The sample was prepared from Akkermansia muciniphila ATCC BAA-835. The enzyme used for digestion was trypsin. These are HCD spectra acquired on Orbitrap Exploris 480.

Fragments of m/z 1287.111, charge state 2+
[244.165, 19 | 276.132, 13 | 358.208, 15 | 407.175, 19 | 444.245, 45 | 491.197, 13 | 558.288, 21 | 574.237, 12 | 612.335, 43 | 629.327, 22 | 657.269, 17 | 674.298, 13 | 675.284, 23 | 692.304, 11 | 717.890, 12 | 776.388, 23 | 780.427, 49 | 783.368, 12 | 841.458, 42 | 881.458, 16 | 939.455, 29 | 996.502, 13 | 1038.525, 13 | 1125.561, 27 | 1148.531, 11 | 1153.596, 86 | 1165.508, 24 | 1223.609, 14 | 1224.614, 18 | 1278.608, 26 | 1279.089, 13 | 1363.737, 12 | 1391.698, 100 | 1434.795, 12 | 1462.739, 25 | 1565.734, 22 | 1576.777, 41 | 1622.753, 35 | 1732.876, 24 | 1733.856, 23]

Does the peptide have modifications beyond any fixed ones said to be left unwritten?
No, none.

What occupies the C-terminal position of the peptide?
Lysine, K.

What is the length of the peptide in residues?
Residues: 24.

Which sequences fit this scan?
QFMTTTMGVNAPAGQVYFAAENPK
Confidence in the match: 99%

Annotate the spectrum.
244.165 is y2 | 276.132 is b2 | 358.208 is y3 | 407.175 is b3 | 491.197 is b4-NH3 | 558.288 is y5 | 629.327 is y6 | 692.304 is b6-H2O | 776.388 is y7 | 939.455 is y8 | 1038.525 is y9 | 1165.508 is b11-NH3 | 1223.609 is y11 | 1278.608 is parent-NH3++ | 1391.698 is y13 | 1462.739 is y14 | 1576.777 is y15 | 1732.876 is y17
Another precursor seems to contribute: ALRVESANPSQPLALTEVEAYGPEDVEDTPAPAPAEK (3+), giving 444.245 is y4 | 612.335 is y6 | 780.427 is y8 | 841.458 is b8 | 996.502 is y10 | 1153.596 is b11 | 1224.614 is y12 | 1363.737 is b13 | 1565.734 is y15 | 1622.753 is y16